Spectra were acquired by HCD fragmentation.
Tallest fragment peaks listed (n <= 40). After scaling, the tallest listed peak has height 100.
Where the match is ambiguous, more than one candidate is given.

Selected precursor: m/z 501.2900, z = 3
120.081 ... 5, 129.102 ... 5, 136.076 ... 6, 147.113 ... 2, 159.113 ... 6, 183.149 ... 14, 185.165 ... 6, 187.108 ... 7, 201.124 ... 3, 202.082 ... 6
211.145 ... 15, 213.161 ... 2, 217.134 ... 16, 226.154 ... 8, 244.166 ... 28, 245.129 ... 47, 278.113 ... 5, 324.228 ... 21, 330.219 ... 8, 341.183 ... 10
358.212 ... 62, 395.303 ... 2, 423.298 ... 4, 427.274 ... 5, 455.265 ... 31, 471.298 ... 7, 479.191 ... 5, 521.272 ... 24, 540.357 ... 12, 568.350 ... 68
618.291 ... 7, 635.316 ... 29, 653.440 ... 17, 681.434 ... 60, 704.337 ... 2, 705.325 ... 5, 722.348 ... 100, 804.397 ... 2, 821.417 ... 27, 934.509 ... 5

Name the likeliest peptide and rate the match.
PFIPILVSNYNPK
ID confidence: fairly high
Lower-ranked matches: n/a

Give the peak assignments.
imm. F 120.081 | y1-H2O 129.102 | imm. Y 136.076 | y1 147.113 | int(VS-CO) 159.113 | int(IP-CO) 183.149 | int(LV-CO) 185.165 | int(VS) 187.108 | int(SN) 202.082 | int(IP) 211.145 | int(LV) 213.161 | a2 217.134 | y2-H2O 226.154 | y2 244.166 | b2 245.129 | int(NY) 278.113 | int(IPI) 324.228 | a3 330.219 | y3-NH3 341.183 | b3 358.212 | int(PILV) 423.298 | a4 427.274 | b4 455.265 | int(FIPI) 471.298 | int(SNYN) 479.191 | y4 521.272 | a5 540.357 | b5 568.350 | y5-NH3 618.291 | y5 635.316 | a6 653.440 | b6 681.434 | y6-H2O 704.337 | y6-NH3 705.325 | y6 722.348 | y7-NH3 804.397 | y7 821.417

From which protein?
Small ribosomal subunit protein mS29 (DAP3, P51398), residues 339 to 351.

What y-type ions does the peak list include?
y1, y2, y4, y5, y6 and y7.

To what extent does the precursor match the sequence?
Calculation gives m/z 501.2853, hence an error of +9.4 ppm.

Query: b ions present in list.
b2, b3, b4, b5 and b6.